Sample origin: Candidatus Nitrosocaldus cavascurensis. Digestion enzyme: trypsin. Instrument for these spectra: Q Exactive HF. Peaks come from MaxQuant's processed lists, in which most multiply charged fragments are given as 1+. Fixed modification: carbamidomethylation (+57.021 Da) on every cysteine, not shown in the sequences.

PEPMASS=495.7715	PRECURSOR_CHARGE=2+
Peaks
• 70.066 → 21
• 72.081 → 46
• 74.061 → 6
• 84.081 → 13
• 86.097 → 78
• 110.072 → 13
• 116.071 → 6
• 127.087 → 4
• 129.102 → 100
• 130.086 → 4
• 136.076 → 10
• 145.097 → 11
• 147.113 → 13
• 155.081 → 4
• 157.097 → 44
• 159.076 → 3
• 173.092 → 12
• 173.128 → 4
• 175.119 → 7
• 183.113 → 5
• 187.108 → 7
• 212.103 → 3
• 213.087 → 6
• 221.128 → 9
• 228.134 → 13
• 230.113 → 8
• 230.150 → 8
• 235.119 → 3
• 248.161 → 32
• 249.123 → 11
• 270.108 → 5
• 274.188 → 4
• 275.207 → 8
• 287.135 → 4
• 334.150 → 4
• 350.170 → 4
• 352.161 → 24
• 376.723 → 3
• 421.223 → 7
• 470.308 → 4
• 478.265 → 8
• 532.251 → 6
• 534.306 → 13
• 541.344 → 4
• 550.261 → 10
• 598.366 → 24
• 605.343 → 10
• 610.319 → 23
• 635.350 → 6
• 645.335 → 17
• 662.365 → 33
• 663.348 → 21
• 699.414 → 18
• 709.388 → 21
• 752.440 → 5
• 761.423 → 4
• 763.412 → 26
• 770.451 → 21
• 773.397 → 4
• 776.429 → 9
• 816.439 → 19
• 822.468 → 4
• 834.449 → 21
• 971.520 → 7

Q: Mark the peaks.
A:
| m/z | ion |
|---|---|
| 72.081 | imm. V |
| 74.061 | imm. T |
| 86.097 | imm. L/I |
| 129.102 | a2+ |
| 145.097 | int AT-CO |
| 155.081 | int AT-H2O |
| 157.097 | b2+ |
| 159.076 | int TG |
| 173.092 | int AT |
| 175.119 | y1+ |
| 212.103 | int ATG-H2O |
| 228.134 | b3+ |
| 230.113 | int ATG |
| 274.188 | y2+ |
| 421.223 | y3+ |
| 470.308 | y4-CH4SO+ |
| 534.306 | y4+ |
| 541.344 | y5-CH4SO+ |
| 598.366 | y6-CH4SO+ |
| 605.343 | y5+ |
| 645.335 | y6-NH3+ |
| 662.365 | y6+ |
| 699.414 | y7-CH4SO+ |
| 763.412 | y7+ |
| 770.451 | y8-CH4SO+ |
| 834.449 | y8+ |

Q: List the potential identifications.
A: GVATGALM[Oxidation]VR (secure, 99%)

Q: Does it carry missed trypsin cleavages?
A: None present.

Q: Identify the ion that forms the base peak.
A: m/z 129.102 is labelled a2+, which refers to the first 2 residues (GV), charge 1+, minus CO.